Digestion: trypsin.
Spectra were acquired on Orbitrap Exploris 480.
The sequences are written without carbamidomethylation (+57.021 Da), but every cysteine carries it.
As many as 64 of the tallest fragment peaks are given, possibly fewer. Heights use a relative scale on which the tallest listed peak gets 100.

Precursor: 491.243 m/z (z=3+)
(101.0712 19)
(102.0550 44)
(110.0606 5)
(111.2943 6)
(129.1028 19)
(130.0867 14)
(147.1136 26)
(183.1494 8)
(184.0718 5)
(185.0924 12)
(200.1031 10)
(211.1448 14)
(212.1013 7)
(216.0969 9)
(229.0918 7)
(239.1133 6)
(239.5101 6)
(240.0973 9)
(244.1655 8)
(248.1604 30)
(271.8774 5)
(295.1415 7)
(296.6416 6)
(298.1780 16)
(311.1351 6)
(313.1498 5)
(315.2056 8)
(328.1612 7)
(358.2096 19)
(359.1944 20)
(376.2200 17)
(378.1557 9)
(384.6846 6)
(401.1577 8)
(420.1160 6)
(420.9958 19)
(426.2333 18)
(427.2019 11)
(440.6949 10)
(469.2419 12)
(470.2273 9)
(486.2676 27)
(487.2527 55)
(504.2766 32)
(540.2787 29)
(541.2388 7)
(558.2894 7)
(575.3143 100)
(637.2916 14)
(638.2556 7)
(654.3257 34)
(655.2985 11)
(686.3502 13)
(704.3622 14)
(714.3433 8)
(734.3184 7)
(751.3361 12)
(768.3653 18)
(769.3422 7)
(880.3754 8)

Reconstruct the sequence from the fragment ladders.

The precursor is at m/z 491.243, its charge is 3+, and its neutral mass is 1470.707 Da.

In the y series, reading runs from the C-terminus and begins at water plus a proton (19.018):
y1 147.1136: +128.0958 = K
y2 248.1604: +101.0468 = T
y3 376.2200: +128.0596 = Q
y4 504.2766: +128.0566 = Q
y5 575.3143: +71.0377 = A
y6 704.3622: +129.0479 = E
Whole peptide (MH+) minus the last y ion: 767.35 = a gap, left open

Reading from the N-terminal end, the b series starts at a proton (1.007):
b2 211.1448: +210.1375 = a gap (could be L/I + P, in either order)
b3 298.1780: +87.0332 = S
b4 426.2333: +128.0553 = Q
b5 540.2787: +114.0454 = N
b6 654.3257: +114.0470 = N
b7 768.3653: +114.0396 = N

What the steps support is [gap 210.1375]SQNNNEAQQTK; they leave the rest open.

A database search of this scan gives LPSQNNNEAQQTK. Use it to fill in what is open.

LP accounts for the 210.1375 gap (calc. 210.137).
Calculated mass 1470.706 Da; observed 1470.707 Da.

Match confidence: strong, 90%
Competing matches: PLSQNNNEAQQTK, very weak, 5%
Assigned peaks, taking the likeliest candidate: [(575.3143, "y5+"), (487.2527, "y4-NH3+"), (102.0550, "immonium E"), (654.3257, "b6+"), (504.2766, "y4+"), (248.1604, "y2+"), (540.2787, "b5+"), (486.2676, "y4-H2O+"), (147.1136, "y1+"), (359.1944, "y3-NH3+"), (129.1028, "y1-H2O+"), (358.2096, "y3-H2O+"), (101.0712, "immonium Q"), (426.2333, "b4+"), (768.3653, "b7+"), (376.2200, "y3+"), (298.1780, "b3+"), (704.3622, "y6+"), (130.0867, "y1-NH3+"), (211.1448, "b2+"), (637.2916, "b6-NH3+"), (686.3502, "y6-H2O+"), (751.3361, "b7-NH3+"), (185.0924, "int PS"), (200.1031, "int AQ"), (216.0969, "int SQ"), (880.3754, "b8-NH3+"), (183.1494, "a2+"), (295.1415, "int PSQ-H2O"), (558.2894, "y5-NH3+"), (229.0918, "int NN"), (328.1612, "int AQQ"), (541.2388, "int PSQNN"), (313.1498, "int PSQ")]